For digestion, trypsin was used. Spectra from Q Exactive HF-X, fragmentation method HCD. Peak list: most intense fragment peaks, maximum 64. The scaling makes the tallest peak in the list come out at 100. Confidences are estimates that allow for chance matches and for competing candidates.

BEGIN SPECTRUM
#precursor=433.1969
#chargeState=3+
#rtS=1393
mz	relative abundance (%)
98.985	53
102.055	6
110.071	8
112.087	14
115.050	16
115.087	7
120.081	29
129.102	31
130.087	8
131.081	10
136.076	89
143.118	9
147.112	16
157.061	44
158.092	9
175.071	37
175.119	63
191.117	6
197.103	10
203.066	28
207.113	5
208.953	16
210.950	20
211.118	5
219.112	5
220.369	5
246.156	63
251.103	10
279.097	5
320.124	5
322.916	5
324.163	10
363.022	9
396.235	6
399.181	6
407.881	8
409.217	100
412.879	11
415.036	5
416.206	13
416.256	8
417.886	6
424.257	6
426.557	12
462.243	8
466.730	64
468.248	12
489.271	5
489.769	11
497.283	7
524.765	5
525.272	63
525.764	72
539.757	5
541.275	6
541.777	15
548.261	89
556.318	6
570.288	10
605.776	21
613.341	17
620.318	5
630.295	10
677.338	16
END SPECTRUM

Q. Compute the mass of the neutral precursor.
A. Using (m/z − 1.00728) × 3, the mass is 1296.569 Da.

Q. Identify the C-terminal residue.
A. Residue: arginine (R).

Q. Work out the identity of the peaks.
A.
- 112.087: R-NH3 immonium
- 136.076: Y immonium
- 158.092: y1-NH3
- 175.071: a2
- 175.119: y1
- 203.066: b2
- 251.103: internal-DY-CO
- 279.097: internal-DY
- 324.163: y6^2
- 409.217: y8^2
- 466.730: y9^2
- 548.261: y10^2
- 605.776: y11^2
- 630.295: y6-NH3

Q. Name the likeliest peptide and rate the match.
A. SDYDGIGSRGDR
Probability: 0.99

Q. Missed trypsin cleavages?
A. Missed cleavage count: 1; located after R9.

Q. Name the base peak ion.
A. The peak at m/z 409.217 is the ion y8^2, which here means the last 8 residues (GIGSRGDR), charge 2+.

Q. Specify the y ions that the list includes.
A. y1, y6, y8, y9, y10 and y11.